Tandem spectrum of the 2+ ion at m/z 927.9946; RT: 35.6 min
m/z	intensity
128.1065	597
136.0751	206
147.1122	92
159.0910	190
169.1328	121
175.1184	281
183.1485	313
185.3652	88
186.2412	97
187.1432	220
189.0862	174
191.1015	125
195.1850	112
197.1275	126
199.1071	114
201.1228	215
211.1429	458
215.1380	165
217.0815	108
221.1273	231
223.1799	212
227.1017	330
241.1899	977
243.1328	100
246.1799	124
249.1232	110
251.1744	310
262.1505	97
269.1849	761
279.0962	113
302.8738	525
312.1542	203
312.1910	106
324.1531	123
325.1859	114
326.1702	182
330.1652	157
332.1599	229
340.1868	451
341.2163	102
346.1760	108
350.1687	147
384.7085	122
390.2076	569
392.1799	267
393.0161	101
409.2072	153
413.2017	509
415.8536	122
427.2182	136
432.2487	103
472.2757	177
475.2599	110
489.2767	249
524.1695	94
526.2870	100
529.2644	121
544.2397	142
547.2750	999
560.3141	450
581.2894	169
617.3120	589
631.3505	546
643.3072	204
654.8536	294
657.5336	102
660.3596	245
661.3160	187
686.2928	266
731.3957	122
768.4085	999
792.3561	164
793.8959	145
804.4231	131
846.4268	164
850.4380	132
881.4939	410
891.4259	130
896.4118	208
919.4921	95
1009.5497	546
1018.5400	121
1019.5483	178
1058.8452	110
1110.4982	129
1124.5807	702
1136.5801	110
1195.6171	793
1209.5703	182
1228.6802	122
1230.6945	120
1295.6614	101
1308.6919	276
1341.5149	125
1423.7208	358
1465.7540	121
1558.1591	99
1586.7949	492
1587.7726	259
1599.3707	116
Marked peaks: 128.1065 = a1; 136.0751 = imm(Y); 175.1184 = y1; 241.1899 = a2; 251.1744 = b2-18; 262.1505 = y2; 269.1849 = b2; 279.0962 = internal YD; 384.7085 = y8^2; 390.2076 = y4; 392.1799 = internal LYD; 432.2487 = b3; 489.2767 = y5; 529.2644 = b4-18; 547.2750 = b4; 560.3141 = y6; 631.3505 = y7; 654.8536 = y13^2; 660.3596 = b5; 731.3957 = b6; 768.4085 = y8; 793.8959 = y15^2; 846.4268 = b7; 850.4380 = y16^2; 881.4939 = y9; 1009.5497 = y10; 1124.5807 = y11; 1195.6171 = y12; 1295.6614 = b11; 1308.6919 = y13; 1423.7208 = y14; 1465.7540 = b13; 1586.7949 = y15
What it could be:
1. [Acetyl]-LLYDLADQLHAAVGASR [80%]
Neutral mass: 1853.975 Da

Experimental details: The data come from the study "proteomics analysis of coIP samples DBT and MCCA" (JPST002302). Taxonomy: Mus musculus. Sample conditions: treatment: anti-MCCA antibody pull-down. Digestion: trypsin. Acquisition: HCD on Q Exactive.